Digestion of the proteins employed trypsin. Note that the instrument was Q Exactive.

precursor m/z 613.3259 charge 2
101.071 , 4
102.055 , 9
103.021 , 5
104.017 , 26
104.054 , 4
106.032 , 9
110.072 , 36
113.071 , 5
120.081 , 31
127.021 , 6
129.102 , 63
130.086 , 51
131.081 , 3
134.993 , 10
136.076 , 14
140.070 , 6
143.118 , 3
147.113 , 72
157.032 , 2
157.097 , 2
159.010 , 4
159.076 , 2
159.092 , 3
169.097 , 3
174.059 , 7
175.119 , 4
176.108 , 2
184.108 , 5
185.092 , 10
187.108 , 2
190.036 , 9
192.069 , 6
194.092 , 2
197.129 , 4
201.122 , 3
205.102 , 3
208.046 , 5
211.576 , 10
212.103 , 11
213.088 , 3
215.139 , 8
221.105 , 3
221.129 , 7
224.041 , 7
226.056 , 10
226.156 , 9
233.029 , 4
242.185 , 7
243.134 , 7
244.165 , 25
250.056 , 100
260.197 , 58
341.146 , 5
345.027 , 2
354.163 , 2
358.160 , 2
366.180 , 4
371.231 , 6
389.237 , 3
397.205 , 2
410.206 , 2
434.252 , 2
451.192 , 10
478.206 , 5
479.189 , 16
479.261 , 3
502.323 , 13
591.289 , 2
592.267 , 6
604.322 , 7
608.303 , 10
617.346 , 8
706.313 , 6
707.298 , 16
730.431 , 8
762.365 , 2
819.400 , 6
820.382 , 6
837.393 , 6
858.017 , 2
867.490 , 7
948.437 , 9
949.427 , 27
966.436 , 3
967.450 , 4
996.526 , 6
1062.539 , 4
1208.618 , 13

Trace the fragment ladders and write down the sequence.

Converting the precursor at m/z 613.3259 (2+) to neutral mass gives 1224.637 Da.

y fragments, read from the C-terminus, starting with one water and one proton (19.018):
y1 147.113: +128.095 = K
y2 260.197: +113.084 = L/I
y3 389.237: +129.040 = E
y4 502.323: +113.086 = L/I
y5 617.346: +115.023 = D
y6 730.431: +113.085 = L/I
y7 867.490: +137.059 = H
y8 996.526: +129.036 = E
MH+ - last y ion: 229.12 = tentatively Q + T, order unknown

From these steps alone: (229.12 Da)EHLDLELK. L is written for L/I.

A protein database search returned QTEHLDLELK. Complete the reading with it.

229.12: QT, 229.106 by calculation
Its calculated mass is 1224.635 Da, and the precursor gives 1224.637.

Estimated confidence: 0.99
Explained peaks: a1 = 101.07; immonium E = 102.06; immonium H = 110.07; y1-H2O = 129.10; y1-NH3 = 130.09; y1 = 147.11; b2-H2O = 212.10; b2-NH3 = 213.09; int(LE-CO) = 215.14; y2-H2O = 242.19; int(LE) = 243.13; y2 = 260.20; b3-H2O = 341.15; int(DLE) = 358.16; y3-H2O = 371.23; y3 = 389.24; b7-H2O++ = 410.21; y7++ = 434.25; b4-H2O = 478.21; b4-NH3 = 479.19; int(HLDL) = 479.26; y4 = 502.32; b5-H2O = 591.29; b5-NH3 = 592.27; parent-H2O++ = 604.32; y5 = 617.35; b6-H2O = 706.31; b6-NH3 = 707.30; y6 = 730.43; b7-H2O = 819.40; b7-NH3 = 820.38; y7 = 867.49; b8-H2O = 948.44; b8-NH3 = 949.43; b8 = 966.44; y8 = 996.53